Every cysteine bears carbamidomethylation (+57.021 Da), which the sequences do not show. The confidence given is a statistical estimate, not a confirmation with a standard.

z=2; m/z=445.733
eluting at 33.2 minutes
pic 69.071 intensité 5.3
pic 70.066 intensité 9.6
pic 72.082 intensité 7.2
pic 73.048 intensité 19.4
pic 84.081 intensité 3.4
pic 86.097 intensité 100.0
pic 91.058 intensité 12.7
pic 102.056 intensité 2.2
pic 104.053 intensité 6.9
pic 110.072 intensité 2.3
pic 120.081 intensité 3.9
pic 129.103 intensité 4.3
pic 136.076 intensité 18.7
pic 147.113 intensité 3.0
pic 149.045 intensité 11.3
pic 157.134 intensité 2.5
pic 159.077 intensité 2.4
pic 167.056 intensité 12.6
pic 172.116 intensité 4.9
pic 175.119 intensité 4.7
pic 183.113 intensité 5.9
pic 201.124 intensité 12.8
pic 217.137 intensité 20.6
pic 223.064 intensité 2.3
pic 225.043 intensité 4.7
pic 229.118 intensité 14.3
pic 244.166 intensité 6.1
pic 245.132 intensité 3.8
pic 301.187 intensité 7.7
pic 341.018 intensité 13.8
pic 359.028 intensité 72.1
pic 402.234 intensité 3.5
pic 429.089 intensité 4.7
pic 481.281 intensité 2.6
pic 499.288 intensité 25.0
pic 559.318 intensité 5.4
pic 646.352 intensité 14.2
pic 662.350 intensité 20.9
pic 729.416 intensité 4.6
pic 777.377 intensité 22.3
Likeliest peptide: IDYPTGPK - near certain, 99%
Chemical formula: C41H63N9O13; Explained intensity: 51%; Source protein: TonB-dependent receptor (EHO51_18565, A0A3G8MAD8); Residues: 80-87; Observed mass: 889.451 Da
Identified fragments:
- imm(P), 70.07
- imm(K-NH3), 84.08
- imm(L/I), 86.10
- y1-H2O, 129.10
- imm(Y), 136.08
- y1, 147.11
- TG internal, 159.08
- a2, 201.12
- b2, 229.12
- y2, 244.17
- y3, 301.19
- y4, 402.23
- y5-H2O, 481.28
- y5, 499.29
- y6, 662.35
- y7, 777.38

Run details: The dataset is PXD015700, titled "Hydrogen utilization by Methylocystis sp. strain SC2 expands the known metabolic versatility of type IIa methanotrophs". Organism(s): Methylocystis hydrogenophila. Sample conditions: strain: SC2; material: cells. Digestion protease: trypsin. The spectra were recorded on Q Exactive.